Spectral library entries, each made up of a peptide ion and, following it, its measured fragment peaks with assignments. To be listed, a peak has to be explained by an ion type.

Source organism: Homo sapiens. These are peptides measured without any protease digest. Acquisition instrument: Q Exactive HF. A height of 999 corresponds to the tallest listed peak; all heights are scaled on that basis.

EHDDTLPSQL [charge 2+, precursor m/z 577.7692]
711.296   999 = b(6)
86.097   841 = imm(L/I)
693.284   639 = b(6)-H2O
444.246   428 = y(4)
110.072   396 = imm(H)
242.150   377 = y(2)-H2O
580.200   357 = b(5)-H2O
84.045   354 = imm(E-H2O)
101.072   353 = imm(Q)
295.141   258 = internal PSQ-H2O
243.134   258 = y(2)-NH3
598.212   248 = b(5)
313.150   246 = internal PSQ
267.109   190 = b(2)
132.102   185 = y(1)
249.098   170 = b(2)-H2O
185.092   166 = internal PS
479.153   158 = b(4)-H2O
683.299   153 = a(6)
427.219   150 = y(4)-NH3
216.098   144 = internal SQ
260.161   142 = y(2)
330.166   107 = y(3)-NH3
How sure: very strong, 99%

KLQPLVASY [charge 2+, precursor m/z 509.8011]
182.082   999 = y(1)
84.081   725 = imm(K-NH3)
269.114   582 = y(2)
136.076   505 = imm(Y)
72.082   410 = imm(V)
86.097   403 = imm(L/I)
679.450   359 = b(6)
370.245   219 = b(3)
750.486   194 = b(7)
310.213   184 = internal PLV
580.382   158 = b(5)
352.234   155 = b(3)-H2O
381.250   139 = internal PLVA
84.045   92 = imm(Q-NH3)
322.140   83 = y(3)-H2O
How sure: very strong, 99%